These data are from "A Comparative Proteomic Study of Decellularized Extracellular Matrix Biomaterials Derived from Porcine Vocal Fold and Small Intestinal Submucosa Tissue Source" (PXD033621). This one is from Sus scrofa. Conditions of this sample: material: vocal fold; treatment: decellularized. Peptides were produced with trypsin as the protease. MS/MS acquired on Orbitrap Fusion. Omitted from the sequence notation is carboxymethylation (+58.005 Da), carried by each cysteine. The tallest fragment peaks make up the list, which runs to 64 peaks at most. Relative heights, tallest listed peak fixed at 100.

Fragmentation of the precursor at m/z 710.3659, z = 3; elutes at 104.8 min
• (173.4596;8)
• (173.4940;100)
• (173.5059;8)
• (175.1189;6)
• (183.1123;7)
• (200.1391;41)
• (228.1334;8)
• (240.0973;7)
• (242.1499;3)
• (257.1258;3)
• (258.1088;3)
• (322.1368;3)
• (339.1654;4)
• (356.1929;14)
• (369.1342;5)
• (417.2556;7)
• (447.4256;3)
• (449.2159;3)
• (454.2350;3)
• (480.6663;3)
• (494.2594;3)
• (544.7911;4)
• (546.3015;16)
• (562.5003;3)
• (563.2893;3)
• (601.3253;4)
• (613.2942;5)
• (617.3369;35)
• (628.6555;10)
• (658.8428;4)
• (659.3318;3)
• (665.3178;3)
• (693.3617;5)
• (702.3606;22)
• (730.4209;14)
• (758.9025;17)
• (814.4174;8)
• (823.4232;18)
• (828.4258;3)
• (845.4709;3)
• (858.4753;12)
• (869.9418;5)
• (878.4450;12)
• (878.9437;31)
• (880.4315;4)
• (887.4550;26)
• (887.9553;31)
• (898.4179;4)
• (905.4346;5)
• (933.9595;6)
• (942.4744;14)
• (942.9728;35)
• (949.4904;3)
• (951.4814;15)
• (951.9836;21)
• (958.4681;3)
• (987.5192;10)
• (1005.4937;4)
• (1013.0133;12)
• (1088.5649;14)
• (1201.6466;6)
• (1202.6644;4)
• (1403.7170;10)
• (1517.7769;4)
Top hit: NLQQEISDLTEQIAEGGKR
Estimated confidence: 0.99
Formula: C88H149N27O34 | Explained intensity: 68% | Bonds covered: 15 of 18 | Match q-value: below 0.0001 | Observed mass: 2128.076 Da | Residues whose order the peaks leave open: N1-L2, G16-K18
Fragment matches: {"175.1189": "y1", "200.1391": "a2", "228.1334": "b2", "240.0973": "int QE-H2O", "242.1499": "int LQ", "257.1258": "int QQ", "258.1088": "int QE", "339.1654": "b3-NH3", "356.1929": "b3", "417.2556": "y4", "494.2594": "y9(2+)", "544.7911": "y10(2+)", "546.3015": "y5", "601.3253": "y11(2+)", "613.2942": "b5", "617.3369": "y6", "658.8428": "y12(2+)", "693.3617": "y13-H2O(2+)", "702.3606": "y13(2+)", "730.4209": "y7", "758.9025": "y14(2+)", "814.4174": "y15-H2O(2+)", "823.4232": "y15(2+)", "858.4753": "y8", "878.4450": "y16-H2O(2+)", "878.9437": "y16-NH3(2+)", "887.4550": "y16(2+)", "887.9553": "y16(2+) isotope", "942.4744": "y17-H2O(2+)", "942.9728": "y17-NH3(2+)", "951.4814": "y17(2+)", "951.9836": "y17(2+) isotope", "987.5192": "y9", "1088.5649": "y10", "1201.6466": "y11", "1403.7170": "y13"}